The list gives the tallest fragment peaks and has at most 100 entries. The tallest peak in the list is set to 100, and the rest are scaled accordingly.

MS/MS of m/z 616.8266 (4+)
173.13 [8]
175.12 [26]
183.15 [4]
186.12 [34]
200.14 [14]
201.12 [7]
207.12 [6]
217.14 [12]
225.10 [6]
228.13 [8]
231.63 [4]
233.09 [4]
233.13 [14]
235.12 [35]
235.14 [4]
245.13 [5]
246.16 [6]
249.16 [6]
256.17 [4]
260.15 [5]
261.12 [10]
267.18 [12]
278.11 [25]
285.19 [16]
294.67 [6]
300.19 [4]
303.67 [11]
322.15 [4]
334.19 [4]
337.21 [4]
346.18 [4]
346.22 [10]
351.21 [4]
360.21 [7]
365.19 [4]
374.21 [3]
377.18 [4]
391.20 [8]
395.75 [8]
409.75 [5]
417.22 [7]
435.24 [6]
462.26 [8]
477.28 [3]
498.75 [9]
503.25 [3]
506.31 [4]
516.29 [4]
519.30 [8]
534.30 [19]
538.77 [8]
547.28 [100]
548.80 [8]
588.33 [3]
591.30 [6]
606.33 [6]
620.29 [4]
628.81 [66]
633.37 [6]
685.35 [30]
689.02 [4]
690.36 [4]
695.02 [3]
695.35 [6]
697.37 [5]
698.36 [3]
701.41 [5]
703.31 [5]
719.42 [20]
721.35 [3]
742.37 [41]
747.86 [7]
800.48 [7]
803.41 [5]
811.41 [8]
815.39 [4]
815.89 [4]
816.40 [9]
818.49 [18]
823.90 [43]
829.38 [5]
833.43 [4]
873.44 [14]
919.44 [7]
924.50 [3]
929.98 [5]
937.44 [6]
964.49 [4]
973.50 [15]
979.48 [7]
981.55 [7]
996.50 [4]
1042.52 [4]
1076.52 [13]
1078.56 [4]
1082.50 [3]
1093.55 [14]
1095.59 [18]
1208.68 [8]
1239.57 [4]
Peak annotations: int SL-CO (173.13); y1 (175.12); b2 (186.12); int NI-CO (200.14); int SL (201.12); int PH-CO (207.12); int HS (225.10); int NI (228.13); y3++ (231.63); int YP-CO (233.13); int PH (235.12); b5++ (260.15); int YP (261.12); b3-H2O (267.18); int YN (278.11); b3 (285.19); b6-H2O++ (294.67); int SLV (300.19); b6++ (303.67); int PHS (322.15); int VPH (334.19); b7-H2O++ (351.21); b7++ (360.21); y8+++ (365.19); int IYP (374.21); int VYN (377.18); int YNI (391.20); b8++ (409.75); y6++ (417.22); int PHSL (435.24); y3 (462.26); y7++ (498.75); int PYLE (503.25); b5 (519.30); int PHSLV (534.30); y8-NH3++ (538.77); y8++ (547.28); b6-H2O (588.33); y4 (591.30); b6 (606.33); y9-NH3++ (620.29); y9++ (628.81); y10++ (685.35); y16+++ (695.02); y16+++ isotope (695.35); int PHSLVY (697.37); b7-H2O (701.41); y5-NH3 (703.31); b7 (719.42); y11++ (742.37); b8-H2O (800.48); y12-NH3++ (815.39); y12-NH3++ isotope (815.89); y6-NH3 (816.40); b8 (818.49); y12++ (823.90); y6 (833.43); y13++ (873.44); y14++ (929.98); y15-H2O++ (964.49); y15++ (973.50); b9 (981.55); y8-NH3 (1076.52); y8 (1093.55); b10 (1095.59); b11 (1208.68); y9-NH3 (1239.57)
Suggested sequence: GKVPHSLVYNIYPYLEEMRR - 0.99
Modifications: none; Elemental formula: C113H174N30O30S; Calculated mass: 2463.2733 Da; Precursor mass error: +1.6 ppm; Share of listed intensity explained: 83%; Cleavages seen: 16 of 19; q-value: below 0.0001; Protein match: Uncharacterized protein (LtaPh_3618400, A0A640KW77); Protein positions: 290-309; Taxon: Leishmania tarentolae; Neutral mass: 2463.277 Da; Stretches of unproven order: G1-K2, L15-E16, M18-R19

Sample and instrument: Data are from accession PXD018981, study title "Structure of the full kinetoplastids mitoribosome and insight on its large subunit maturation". The study covers Leishmania tarentolae and Trypanosoma cruzi cruzi. Proteins were cut into peptides with trypsin. Fragment spectra were generated by HCD and measured on Q Exactive.